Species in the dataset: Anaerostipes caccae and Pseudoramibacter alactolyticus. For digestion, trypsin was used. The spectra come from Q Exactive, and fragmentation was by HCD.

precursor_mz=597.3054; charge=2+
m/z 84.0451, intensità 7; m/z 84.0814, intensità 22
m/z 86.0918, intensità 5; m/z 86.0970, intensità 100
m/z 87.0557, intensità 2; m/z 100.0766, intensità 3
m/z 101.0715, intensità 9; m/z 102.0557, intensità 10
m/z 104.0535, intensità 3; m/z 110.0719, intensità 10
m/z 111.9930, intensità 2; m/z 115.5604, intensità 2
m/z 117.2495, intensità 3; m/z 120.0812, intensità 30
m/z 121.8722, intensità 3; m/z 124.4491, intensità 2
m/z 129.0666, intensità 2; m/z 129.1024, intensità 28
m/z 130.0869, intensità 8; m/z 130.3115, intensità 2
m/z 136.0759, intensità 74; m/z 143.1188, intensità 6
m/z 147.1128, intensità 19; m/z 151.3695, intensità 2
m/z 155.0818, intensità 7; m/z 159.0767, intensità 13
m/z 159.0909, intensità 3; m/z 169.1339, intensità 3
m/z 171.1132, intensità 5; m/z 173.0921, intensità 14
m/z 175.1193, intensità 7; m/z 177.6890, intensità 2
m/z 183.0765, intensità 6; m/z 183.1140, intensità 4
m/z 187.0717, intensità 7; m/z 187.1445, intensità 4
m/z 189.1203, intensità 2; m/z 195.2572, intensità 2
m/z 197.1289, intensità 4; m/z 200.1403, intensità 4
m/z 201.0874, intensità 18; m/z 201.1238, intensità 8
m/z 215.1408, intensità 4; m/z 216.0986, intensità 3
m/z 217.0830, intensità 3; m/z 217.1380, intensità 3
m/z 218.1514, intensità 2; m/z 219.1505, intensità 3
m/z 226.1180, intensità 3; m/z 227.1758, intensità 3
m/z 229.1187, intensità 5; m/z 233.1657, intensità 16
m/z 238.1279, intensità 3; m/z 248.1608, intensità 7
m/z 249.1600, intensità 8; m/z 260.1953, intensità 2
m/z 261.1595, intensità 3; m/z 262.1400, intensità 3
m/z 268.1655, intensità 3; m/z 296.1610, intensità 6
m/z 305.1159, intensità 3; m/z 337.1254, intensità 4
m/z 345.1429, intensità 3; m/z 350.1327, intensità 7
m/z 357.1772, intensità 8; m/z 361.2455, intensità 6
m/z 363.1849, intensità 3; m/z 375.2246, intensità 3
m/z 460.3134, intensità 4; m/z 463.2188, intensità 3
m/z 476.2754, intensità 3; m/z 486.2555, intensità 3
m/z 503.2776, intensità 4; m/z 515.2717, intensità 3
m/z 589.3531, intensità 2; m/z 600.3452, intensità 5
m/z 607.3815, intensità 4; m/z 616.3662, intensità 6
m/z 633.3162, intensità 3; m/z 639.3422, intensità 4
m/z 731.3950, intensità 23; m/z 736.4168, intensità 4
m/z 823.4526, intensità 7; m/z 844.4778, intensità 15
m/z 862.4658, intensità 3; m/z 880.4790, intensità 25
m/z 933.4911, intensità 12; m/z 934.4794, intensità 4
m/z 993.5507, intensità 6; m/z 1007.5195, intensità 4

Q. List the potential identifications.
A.
  DAYIDLQIDK, 99%

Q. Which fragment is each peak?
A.
mz,ion
84.0451,Q-NH3 immonium
84.0814,K-NH3 immonium
86.0970,L/I immonium
101.0715,Q immonium
129.1024,y1-H2O
130.0869,y1-NH3
136.0759,Y immonium
147.1128,y1
159.0767,a2
187.0717,b2
262.1400,y2
350.1327,b3
357.1772,internal DLQ
375.2246,y3
463.2188,b4
486.2555,y4-NH3
503.2776,y4
616.3662,y5
731.3950,y6
844.4778,y7
Looks chimeric with: EALGSEFVLTK [z=2] - b2 201.0874, y2 248.1608, y3 361.2455, y4 460.3134, y5 607.3815, y7 823.4526, y8 880.4790